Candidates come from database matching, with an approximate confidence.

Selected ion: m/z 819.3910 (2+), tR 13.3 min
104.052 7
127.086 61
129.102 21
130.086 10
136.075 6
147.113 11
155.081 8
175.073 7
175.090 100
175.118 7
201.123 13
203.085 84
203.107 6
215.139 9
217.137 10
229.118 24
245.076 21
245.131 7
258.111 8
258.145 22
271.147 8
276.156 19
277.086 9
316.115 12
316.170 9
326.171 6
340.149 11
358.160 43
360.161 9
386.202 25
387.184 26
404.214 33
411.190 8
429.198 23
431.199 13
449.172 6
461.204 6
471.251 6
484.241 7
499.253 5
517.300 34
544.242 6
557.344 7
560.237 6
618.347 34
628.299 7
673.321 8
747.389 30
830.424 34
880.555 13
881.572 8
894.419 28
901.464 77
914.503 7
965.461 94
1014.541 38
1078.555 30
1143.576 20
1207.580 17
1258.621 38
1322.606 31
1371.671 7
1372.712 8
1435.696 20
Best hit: AMLDELAM[+15.9949]ETLQEK (0.99)
Modifications: oxidation on M8; Molecular formula: C68H116N16O26S2; Monoisotopic mass: 1636.7688 Da; Precursor mass error: -0.8 ppm; Share of listed intensity explained: 82%; Bond coverage: 12 of 13; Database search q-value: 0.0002; Measured neutral mass: 1636.767 Da; Order taken from the database: A1-M2
Peak labels: 104.052 -> M immonium | 129.102 -> y1-H2O | 130.086 -> y1-NH3 | 147.113 -> y1 | 175.090 -> a2 | 201.123 -> int(LD-CO) | 203.085 -> b2 | 215.139 -> int(TL) | 217.137 -> int(ML-CO) | 229.118 -> int(LD) | 245.076 -> int(DE) | 245.131 -> int(ML) | 258.145 -> y2-H2O | 276.156 -> y2 | 277.086 -> int(M[+15.9949]E) | 316.170 -> b3 | 340.149 -> int(LDE-H2O) | 358.160 -> int(LDE) | 360.161 -> int(MLD) | 386.202 -> y3-H2O | 387.184 -> y3-NH3 | 404.214 -> y3 | 429.198 -> int(DELA) | 431.199 -> b4 | 449.172 -> int(AM[+15.9949]ET) | 461.204 -> int(ELAM[+15.9949]) | 517.300 -> y4 | 560.237 -> b5 | 618.347 -> y5 | 673.321 -> b6 | 747.389 -> y6 | 830.424 -> y7-CH4SO | 894.419 -> y7 | 901.464 -> y8-CH4SO | 965.461 -> y8 | 1014.541 -> y9-CH4SO | 1078.555 -> y9 | 1207.580 -> y10 | 1258.621 -> y11-CH4SO | 1322.606 -> y11 | 1435.696 -> y12

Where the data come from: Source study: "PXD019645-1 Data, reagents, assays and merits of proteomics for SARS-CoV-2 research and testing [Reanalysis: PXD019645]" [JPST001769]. Cell line proteomes, likely fractionated for deep coverage and in part stable isotope labelled; LC-MS/MS on Orbitrap Fusion Lumos; reprocessed with MaxQuant. The sample was digested using trypsin. Measurements were performed with Orbitrap Fusion Lumos as the instrument.